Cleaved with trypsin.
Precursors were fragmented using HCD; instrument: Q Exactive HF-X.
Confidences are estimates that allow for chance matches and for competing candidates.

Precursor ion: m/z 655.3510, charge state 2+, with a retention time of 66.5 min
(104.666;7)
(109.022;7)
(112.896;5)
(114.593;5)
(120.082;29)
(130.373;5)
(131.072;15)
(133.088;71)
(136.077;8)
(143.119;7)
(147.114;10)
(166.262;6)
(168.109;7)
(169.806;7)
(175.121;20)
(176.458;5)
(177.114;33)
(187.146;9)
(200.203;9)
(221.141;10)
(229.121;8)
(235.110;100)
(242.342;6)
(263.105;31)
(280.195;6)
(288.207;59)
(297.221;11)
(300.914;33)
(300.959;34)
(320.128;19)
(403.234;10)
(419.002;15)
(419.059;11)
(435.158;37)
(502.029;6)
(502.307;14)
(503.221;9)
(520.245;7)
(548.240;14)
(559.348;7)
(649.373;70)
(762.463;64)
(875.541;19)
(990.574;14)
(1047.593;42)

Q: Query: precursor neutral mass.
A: 1308.687 Da = 2 × (m/z − 1.00728).

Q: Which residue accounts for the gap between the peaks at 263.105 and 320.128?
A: A difference of 57.023 is observed; it matches glycine (G), residue mass 57.021.

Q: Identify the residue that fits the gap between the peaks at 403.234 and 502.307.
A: They sit 99.073 apart, and that matches valine (V) (residue mass 99.068).

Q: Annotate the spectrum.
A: 235.110: a(2) | 649.373: y(5) | 762.463: y(6) | 288.207: y(2) | 1047.593: y(9) | 435.158: b(4) | 263.105: b(2) | 120.082: imm(F) | 175.121: y(1) | 320.128: b(3) | 875.541: y(7) | 990.574: y(8) | 502.307: y(4) | 548.240: b(5) | 403.234: y(3) | 229.121: int. DL | 520.245: a(5)

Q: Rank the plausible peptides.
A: DFGDLIFVDLR (confidence 0.99)

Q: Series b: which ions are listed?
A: b2, b3, b4 and b5.

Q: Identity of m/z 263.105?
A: Ion: b(2). m/z: 263.105. Corresponds to the first 2 residues (DF), charge 1+.